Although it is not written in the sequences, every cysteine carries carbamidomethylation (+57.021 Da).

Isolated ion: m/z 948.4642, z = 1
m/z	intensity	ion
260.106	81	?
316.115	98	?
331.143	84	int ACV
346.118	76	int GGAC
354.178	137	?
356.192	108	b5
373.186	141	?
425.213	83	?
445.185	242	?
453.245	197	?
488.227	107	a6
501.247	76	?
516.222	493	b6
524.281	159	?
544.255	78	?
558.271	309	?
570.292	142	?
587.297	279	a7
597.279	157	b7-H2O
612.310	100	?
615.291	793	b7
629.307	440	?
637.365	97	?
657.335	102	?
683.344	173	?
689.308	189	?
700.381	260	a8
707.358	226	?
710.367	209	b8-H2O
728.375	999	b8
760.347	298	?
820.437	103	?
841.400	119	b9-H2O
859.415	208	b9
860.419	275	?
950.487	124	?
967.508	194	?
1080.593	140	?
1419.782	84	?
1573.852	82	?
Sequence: AVGGACVLMA
Confidence in the match: 99%
Precursor mass error: +0.1 ppm
Intensity explained: 47%
Bonds covered: 5 of 9
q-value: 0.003
Neutral mass: 947.457 Da

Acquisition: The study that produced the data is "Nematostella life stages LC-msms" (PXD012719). Sample origin: Nematostella vectensis. Peptides were produced with trypsin as the protease. MS instrument: Q Exactive. Charge deconvolution was applied to those fragments whose charge was readable.